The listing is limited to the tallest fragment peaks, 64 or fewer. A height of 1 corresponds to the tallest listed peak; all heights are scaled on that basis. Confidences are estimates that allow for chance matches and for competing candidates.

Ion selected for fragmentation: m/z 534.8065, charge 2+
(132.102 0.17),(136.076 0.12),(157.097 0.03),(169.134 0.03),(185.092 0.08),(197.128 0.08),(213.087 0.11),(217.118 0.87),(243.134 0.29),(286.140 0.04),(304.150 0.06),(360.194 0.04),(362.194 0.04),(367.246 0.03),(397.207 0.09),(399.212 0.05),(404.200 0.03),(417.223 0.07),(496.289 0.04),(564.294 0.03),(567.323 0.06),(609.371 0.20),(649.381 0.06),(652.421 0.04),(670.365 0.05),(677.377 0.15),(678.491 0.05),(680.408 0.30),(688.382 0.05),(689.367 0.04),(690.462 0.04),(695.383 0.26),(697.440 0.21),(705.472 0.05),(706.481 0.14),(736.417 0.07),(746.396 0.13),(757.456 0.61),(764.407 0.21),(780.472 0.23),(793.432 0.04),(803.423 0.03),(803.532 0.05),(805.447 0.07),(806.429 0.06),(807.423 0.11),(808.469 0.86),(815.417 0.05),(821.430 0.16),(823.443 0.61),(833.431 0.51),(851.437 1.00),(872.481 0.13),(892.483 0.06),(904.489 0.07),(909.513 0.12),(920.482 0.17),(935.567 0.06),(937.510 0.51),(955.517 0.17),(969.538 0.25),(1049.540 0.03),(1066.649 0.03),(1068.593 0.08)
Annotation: 132.102 y1 +L | 955.517 y8 | 367.246 b3 +IPR | 609.371 b5 +IE | 680.408 b6 +A | 808.469 b7 +Q | 937.510 b8 +E | 243.134 y2-18 | 920.482 b8-17 | 780.472 a7 | 909.513 a8 | 496.289 internal PRIE | 567.323 internal PRIEA | 695.383 internal PRIEAQ
ID: IPRIEAQEL
Assignment confidence: secure, 99%
Mods: none
Elemental formula: C47H81N13O15
Theoretical neutral mass: 1067.5975 Da
Mass error: +0.9 ppm
Share of listed intensity explained: 33%
Protein match: Tyrosine-protein kinase Fer (FER, P16591)
Order not shown by the fragments: P2-R3, I4-E5

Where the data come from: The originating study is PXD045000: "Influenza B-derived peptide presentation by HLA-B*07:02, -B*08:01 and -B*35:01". The sample comes from Homo sapiens. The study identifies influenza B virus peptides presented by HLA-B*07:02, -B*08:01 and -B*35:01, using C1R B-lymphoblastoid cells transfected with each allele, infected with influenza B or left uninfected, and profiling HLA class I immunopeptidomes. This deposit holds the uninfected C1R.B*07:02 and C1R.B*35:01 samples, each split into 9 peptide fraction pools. Sample details: strain: C1R.B*07:02; material: B-lymphoblastoid cells; genotype: transfected with HLA-B*07:02; treatment: uninfected; extract: HLA class I peptides immunopurified with W6/32 antibody; fraction: pool 7. The peptides under study were measured in the absence of a protease digestion step. Acquisition was done on Q Exactive.